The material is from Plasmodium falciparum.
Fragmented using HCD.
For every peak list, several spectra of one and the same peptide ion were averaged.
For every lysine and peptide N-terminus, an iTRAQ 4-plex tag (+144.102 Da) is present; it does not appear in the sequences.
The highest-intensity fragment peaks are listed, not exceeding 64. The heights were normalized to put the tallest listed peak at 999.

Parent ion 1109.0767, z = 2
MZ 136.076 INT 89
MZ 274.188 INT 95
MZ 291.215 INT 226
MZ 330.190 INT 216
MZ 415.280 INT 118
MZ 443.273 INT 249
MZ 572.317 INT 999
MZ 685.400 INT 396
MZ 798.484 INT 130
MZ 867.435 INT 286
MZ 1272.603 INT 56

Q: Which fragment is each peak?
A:
* 136.076 = Imm-Y
* 274.188 = y2
* 330.190 = b2
* 415.280 = a3
* 443.273 = b3
* 572.317 = b4
* 685.400 = b5
* 798.484 = b6
* 867.435 = y7
* 1272.603 = y10

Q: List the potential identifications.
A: NALEILFNQYPGFYEVR - 99%